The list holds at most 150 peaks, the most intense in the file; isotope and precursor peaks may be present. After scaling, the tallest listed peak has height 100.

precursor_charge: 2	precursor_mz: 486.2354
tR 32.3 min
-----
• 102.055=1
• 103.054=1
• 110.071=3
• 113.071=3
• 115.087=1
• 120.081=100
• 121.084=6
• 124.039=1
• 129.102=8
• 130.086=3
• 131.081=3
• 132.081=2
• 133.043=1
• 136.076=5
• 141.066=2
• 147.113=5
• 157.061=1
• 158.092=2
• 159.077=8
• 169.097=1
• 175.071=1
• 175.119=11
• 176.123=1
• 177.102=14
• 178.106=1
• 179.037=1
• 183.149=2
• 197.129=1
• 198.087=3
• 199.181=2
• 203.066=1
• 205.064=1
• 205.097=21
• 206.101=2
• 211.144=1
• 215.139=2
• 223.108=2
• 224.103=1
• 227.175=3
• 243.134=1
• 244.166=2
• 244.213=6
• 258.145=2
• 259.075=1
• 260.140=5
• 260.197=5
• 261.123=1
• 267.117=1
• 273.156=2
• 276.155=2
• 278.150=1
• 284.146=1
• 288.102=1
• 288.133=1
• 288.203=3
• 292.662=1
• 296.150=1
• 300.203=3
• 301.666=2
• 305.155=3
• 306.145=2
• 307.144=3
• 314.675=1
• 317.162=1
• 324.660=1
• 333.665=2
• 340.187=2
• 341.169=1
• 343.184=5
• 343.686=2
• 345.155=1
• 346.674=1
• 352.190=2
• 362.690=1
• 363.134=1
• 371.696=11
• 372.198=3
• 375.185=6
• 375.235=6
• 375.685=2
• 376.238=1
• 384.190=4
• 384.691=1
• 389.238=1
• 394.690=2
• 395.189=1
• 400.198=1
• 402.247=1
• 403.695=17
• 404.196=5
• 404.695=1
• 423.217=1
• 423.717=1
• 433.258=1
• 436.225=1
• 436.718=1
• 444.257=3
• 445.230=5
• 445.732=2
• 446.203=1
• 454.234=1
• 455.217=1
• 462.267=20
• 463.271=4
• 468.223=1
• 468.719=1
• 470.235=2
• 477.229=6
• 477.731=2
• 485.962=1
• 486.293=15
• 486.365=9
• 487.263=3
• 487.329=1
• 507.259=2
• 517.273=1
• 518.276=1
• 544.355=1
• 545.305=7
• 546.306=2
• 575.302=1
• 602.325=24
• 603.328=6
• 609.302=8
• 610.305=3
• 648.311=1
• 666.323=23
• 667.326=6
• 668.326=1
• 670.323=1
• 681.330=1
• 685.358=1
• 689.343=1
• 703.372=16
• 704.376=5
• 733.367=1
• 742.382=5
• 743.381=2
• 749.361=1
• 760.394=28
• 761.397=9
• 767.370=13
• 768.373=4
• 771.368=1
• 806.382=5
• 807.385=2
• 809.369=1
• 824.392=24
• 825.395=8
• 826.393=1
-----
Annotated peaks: 175.119 y1 +R | 288.203 y2 +I | 375.235 y3 +S | 462.267 y4 +S | 609.302 y5 +M[+15.9949] | 305.155 y5++ | 666.323 y6 +G | 333.665 y6++ | 767.370 y7 +T | 384.190 y7++ | 824.392 y8 +G | 205.097 b2 +FG | 306.145 b3 +T | 158.092 y1-NH3 | 444.257 y4-H2O | 545.305 y5-CH4SO | 273.156 y5-CH4SO++ | 296.150 y5-H2O++ | 602.325 y6-CH4SO | 648.311 y6-H2O | 301.666 y6-CH4SO++ | 324.660 y6-H2O++ | 703.372 y7-CH4SO | 749.361 y7-H2O | 352.190 y7-CH4SO++ | 375.185 y7-H2O++ | 760.394 y8-CH4SO | 806.382 y8-H2O | 403.695 y8-H2O++ | 288.133 b3-H2O | 345.155 b4-H2O | 446.203 b5-CH4SO | 177.102 a2 | 278.150 a3 | 454.234 precursor-CH4SO++ | 477.229 precursor-H2O++ | 131.081 GT-CO internal | 141.066 GT-H2O internal | 157.061 SS-H2O internal | 159.077 GT internal | 175.071 SS internal | 205.064 GM[+15.9949] internal | 363.134 GTGM[+15.9949] internal | 120.081 Imm-F | 121.084 Imm-F M+1 | 176.123 y1 M+1 | 178.106 a2 M+1 | 206.101 b2 M+1 | 375.685 y7-H2O++ M+1 | 376.238 y3 M+1 | 384.691 y7++ M+1 | 404.196 y8-H2O++ M+1 | 404.695 y8-H2O++ M+2 | 463.271 y4 M+1 | 477.731 precursor-H2O++ M+1 | 546.306 y5-CH4SO M+1 | 603.328 y6-CH4SO M+1 | 610.305 y5 M+1 | 667.326 y6 M+1 | 668.326 y6 M+2 | 704.376 y7-CH4SO M+1 | 761.397 y8-CH4SO M+1 | 768.373 y7 M+1 | 807.385 y8-H2O M+1 | 825.395 y8 M+1 | 826.393 y8 M+2
Possible peptides:
  FGTGM[+15.9949]SSIR: 0.99
PTMs: oxidation on M5
Calculated monoisotopic mass: 970.4542 Da
Precursor error: +2.1 ppm
Intensity explained: 72%
Bonds covered: 8 of 8
Precursor neutral mass: 970.456 Da

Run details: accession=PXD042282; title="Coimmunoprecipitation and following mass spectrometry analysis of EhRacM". The sample analysed here came from Entamoeba histolytica HM-1:IMSS. Sample conditions: strain: HM-1:IMSS; material: trophozoites; genotype: empty vector (pEhEx-HA mock); treatment: DSP crosslinking; medium: BIS medium; extract: anti-HA co-immunoprecipitation eluate. Peptides were generated by digestion with trypsin. Instrument: Orbitrap Fusion Lumos.